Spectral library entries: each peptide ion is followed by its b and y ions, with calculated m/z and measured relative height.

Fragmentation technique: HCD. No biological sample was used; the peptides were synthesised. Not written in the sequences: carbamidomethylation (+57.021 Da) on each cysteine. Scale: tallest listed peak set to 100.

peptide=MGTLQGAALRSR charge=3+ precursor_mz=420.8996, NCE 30
175.119	3	y1
189.069	7	b2
262.151	1	y2
290.117	5	b3
301.690	1	y5 2+
365.720	20	y7 2+
429.749	32	y8 2+
486.291	28	y9 2+
536.815	25	y10 2+
565.325	100	y11 2+
730.432	3	y7

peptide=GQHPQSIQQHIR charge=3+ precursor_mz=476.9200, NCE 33
175.119	20	y1
186.087	12	b2
213.135	6	y3 2+
288.203	17	y2
318.148	5	b6 2+
323.146	41	b3
341.193	4	y5 2+
374.690	4	b7 2+
397.735	2	y6 2+
420.199	1	b4
425.262	37	y3
438.720	3	b8 2+
441.251	4	y7 2+
505.281	5	y8 2+
548.258	6	b5
553.320	46	y4
553.807	100	y9 2+
571.279	2	b10 2+
622.336	22	y10 2+
635.290	22	b6
681.379	48	y5
748.374	10	b7
794.463	7	y6
876.432	6	b8
881.495	28	y7
1004.491	2	b9
1009.554	7	y8
1106.607	2	y9

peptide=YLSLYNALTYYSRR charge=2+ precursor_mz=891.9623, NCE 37
175.119	61	y1
277.155	100	b2
331.220	4	y2
364.187	84	b3
418.252	5	y3
477.271	4	b4
479.759	3	y7 2+
515.277	7	y8 2+
572.299	6	y9 2+
581.315	5	y4
640.334	2	b5
653.831	17	y10 2+
710.373	16	y11 2+
744.379	8	y5
753.889	32	y12 2+
754.377	15	b6
810.431	17	y13 2+
825.414	3	b7
845.426	15	y6
958.510	10	y7
1029.548	9	y8
1039.546	2	b9
1143.591	15	y9
1306.654	14	y10
1419.738	4	y11
1506.770	8	y12
1608.806	7	b13

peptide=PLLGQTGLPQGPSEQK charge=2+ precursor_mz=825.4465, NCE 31
147.113	5	y1
211.144	61	b2
275.171	7	y2
324.228	19	b3
381.250	8	b4
404.214	2	y3
435.719	1	y8 2+
491.246	2	y4
509.308	13	b5
571.296	1	y11 2+
588.299	13	y5
610.356	5	b6
635.325	1	y12 2+
645.320	31	y6
663.836	1	y13 2+
667.377	7	b7
720.378	4	y14 2+
773.379	3	y7
776.920	1	y15 2+
780.461	19	b8
870.432	100	y8
877.514	1	b9
983.516	6	y9
1005.573	3	b10
1040.537	23	y10
1062.594	2	b11
1141.585	21	y11
1269.643	4	y12
1326.665	26	y13
1375.722	1	b14
1439.749	14	y14
1552.833	2	y15

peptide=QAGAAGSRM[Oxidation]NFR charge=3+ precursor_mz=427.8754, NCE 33
175.119	35	y1
200.103	12	b2
322.187	5	y2
413.703	6	y6 2+
436.230	13	y3
442.214	67	y7 2+
477.732	100	y8 2+
513.251	18	y9 2+
541.762	68	y10 2+
577.280	14	y11 2+
583.266	5	y4

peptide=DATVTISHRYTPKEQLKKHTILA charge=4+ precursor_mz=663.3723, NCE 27
187.071	36	b2
203.139	16	y2
288.119	27	b3
387.187	4	b4
601.319	3	b6
614.323	2	b16 3+
623.315	2	b11 2+
655.046	3	y16 3+
684.057	16	y17 3+
703.430	4	y12 2+
721.751	19	y18 3+
755.434	100	y19 3+
779.089	4	b20 3+
788.457	60	y20 3+
822.139	65	y21 3+
854.478	3	b22 3+

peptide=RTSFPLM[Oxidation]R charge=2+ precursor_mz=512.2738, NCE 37
175.119	99	y1
246.632	1	b4 2+
258.156	11	b2
266.649	2	y4 2+
295.158	20	b5 2+
322.154	1	y2
345.188	9	b3
351.700	1	b6 2+
435.238	1	y3
492.257	94	b4
532.291	5	y4
589.309	6	b5
679.360	1	y5
702.393	100	b6
766.392	3	y6
849.429	5	b7
867.439	7	y7

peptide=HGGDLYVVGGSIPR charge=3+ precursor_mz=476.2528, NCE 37
175.119	11	y1
195.088	9	b2
272.172	15	y2
367.136	24	b4
385.256	3	y3
472.288	7	y4
480.220	37	b5
529.309	24	y5
586.331	100	y6
643.283	53	b6
685.399	37	y7
742.352	21	b7
784.468	5	y8

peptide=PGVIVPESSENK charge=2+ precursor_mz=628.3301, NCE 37
147.113	17	y1
155.081	73	b2
254.150	100	b3
261.156	11	y2
367.234	41	b4
390.198	3	y3
395.682	4	y7 2+
466.302	7	b5
477.230	8	y4
564.262	17	y5
790.358	73	y7
889.426	17	y8
1002.510	8	y9
1158.600	5	y11

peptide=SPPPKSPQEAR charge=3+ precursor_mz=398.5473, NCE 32
175.119	12	y1
185.092	28	b2
246.156	32	y2
375.199	9	y3
408.222	11	y7 2+
456.749	73	y8 2+
505.275	100	y9 2+
600.310	43	y5
687.342	71	y6
815.437	33	y7
912.490	39	y8

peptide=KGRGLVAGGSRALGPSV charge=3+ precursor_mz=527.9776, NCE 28
118.086	15	y1
205.118	2	y2
302.171	11	y3
306.203	9	b6 2+
341.722	13	b7 2+
342.225	5	b3
359.193	9	y4
370.232	4	b8 2+
398.743	2	b9 2+
399.246	1	b4
442.259	1	b10 2+
472.277	1	y5
486.267	2	y11 2+
520.310	3	b11 2+
555.828	4	b12 2+
611.399	5	b6
612.370	31	b13 2+
640.881	100	b14 2+
682.436	3	b7
699.415	2	y7
727.415	4	y16 2+
732.923	44	b16 2+
739.457	1	b8
786.447	2	y8
843.468	3	y9
900.490	9	y10
971.527	5	y11

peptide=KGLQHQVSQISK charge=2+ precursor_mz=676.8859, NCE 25
147.113	14	y1
234.145	55	y2
299.208	7	b3
347.229	20	y3
427.266	7	b4
503.775	26	b9 2+
560.317	56	b10 2+
562.320	22	y5
564.325	18	b5
584.328	13	y10 2+
603.833	56	b11 2+
612.838	100	y11 2+
661.388	19	y6
692.384	9	b6
789.446	14	y7
791.452	23	b7
878.484	7	b8
926.505	32	y8
1006.543	23	b9
1054.564	6	y9
1119.627	50	b10
1206.659	10	b11
1224.670	11	y11